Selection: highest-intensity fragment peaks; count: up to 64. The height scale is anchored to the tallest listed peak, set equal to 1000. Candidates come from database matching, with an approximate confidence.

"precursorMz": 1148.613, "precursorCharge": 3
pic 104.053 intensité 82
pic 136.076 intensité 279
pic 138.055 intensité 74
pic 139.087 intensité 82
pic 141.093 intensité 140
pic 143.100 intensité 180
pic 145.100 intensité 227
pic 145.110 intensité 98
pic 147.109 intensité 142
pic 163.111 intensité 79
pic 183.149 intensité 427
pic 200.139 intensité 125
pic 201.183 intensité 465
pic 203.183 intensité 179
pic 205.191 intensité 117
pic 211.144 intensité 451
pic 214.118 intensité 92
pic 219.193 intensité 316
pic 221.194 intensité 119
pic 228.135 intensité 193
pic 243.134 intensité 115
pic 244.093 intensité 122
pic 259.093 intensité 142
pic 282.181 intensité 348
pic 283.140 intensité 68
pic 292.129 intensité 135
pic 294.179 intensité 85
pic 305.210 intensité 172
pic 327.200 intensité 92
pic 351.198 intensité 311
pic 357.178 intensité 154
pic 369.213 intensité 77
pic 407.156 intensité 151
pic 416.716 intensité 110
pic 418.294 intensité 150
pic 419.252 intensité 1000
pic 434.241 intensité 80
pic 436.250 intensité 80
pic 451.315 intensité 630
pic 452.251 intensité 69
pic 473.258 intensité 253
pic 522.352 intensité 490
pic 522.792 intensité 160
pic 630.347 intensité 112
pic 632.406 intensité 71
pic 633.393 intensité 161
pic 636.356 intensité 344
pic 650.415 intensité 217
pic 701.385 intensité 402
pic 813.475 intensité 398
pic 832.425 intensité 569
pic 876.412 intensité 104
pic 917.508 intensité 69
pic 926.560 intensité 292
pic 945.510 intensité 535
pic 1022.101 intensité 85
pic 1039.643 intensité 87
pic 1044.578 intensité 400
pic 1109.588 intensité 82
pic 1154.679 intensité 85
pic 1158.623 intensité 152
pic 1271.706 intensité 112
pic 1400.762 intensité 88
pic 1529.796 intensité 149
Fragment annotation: 451.32 is y1; 522.35 is y2; 650.42 is y3; 813.48 is y4; 926.56 is y5; 1039.64 is y6; 1154.68 is y7; 419.25 is b1; 630.35 is b3; 701.39 is b4; 832.43 is b5; 945.51 is b6; 1044.58 is b7; 1158.62 is b8; 1271.71 is b9; 1400.76 is b10; 1529.80 is b11; 632.41 is y3-H2O; 633.39 is y3-NH3; 183.15 is int. PL-CO; 200.14 is int. NL-CO; 211.14 is int. PL; 214.12 is int. VN; 228.14 is int. NL; 243.13 is int. LE; 244.09 is int. QD; 259.09 is int. EE; 282.18 is int. PLA; 283.14 is int. PNA; 292.13 is int. YQ; 327.20 is int. LVN; 357.18 is int. NLE; 369.21 is int. PLAS; 407.16 is int. YQD; 104.05 is Imm-M; 136.08 is Imm-Y; 305.21 is whole tag
Putative IDs:
  (itraq8)-NPNAMLVNLEEPLASTYQDILYQAK(itraq8) (confidence 99%)
Mods: an iTRAQ 8-plex tag on the N-terminus and an iTRAQ 8-plex tag on K25
Monoisotopic mass: 3442.8268 Da
Explained intensity: 69%
Bonds covered: 17 of 24
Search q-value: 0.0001
Precursor neutral mass: 3442.817 Da

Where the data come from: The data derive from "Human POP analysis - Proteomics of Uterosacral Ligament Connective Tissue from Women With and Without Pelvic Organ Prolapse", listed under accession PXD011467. Species sampled: Homo sapiens. Conditions of this sample: material: uterosacral ligament connective tissue. Protein cleavage by trypsin. Mass spectrometer: Q Exactive.